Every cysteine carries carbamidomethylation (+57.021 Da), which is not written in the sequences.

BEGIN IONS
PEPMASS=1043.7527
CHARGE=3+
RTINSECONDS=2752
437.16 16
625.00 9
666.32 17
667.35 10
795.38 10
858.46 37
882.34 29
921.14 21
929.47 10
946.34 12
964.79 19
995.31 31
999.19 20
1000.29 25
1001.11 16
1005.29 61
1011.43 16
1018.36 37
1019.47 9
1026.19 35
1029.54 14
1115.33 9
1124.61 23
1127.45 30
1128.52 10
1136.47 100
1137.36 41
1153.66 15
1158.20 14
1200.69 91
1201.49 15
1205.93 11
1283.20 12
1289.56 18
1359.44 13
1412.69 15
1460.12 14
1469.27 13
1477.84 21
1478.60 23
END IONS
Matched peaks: 437.16 y3 +MMR; 666.32 y5 +TQ; 795.38 y6 +E; 882.34 y7 +S; 1029.54 y8 +F; 921.14 y15^2+; 964.79 y16^2+ +S; 1136.47 y19^2+ +CPS; 1200.69 y20^2+ +Q; 858.46 b8; 1018.36 b9 +C; 1289.56 b12 +PSS; 1124.61 b20^2+; 1283.20 b23^2+ +SET; 1412.69 b25^2+ +QM; 1127.45 y19-H2O^2+; 1469.27 b26-H2O^2+; 1115.33 b20-H2O^2+ or b10; 667.35 y5 iso1; 1019.47 b9 iso1
Match: VVTSDDIQCPSSS[+79.9663]PESSDEFSETQMMR
Probability correct: 50%
Close rivals: VVTSDDIQCPSSSPES[+79.9663]SDEFSETQMMR 20%; VVTSDDIQCPSSSPESS[+79.9663]DEFSETQMMR 15%
Source protein: Predicted gene 4779 (Gm4779, A0A1B0GR91)
Position in protein: 180-206

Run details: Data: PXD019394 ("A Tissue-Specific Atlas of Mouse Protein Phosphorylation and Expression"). The sample originates from Mus musculus. The sample: run type: fraction series; material: testis; extract: phosphopeptides, SCX-IMAC enrichment; fraction: 3. Peptides were generated by digestion with trypsin. Fragmentation by CID; spectra measured on LTQ Orbitrap. The fragment scans are low resolution (about ±0.5 m/z).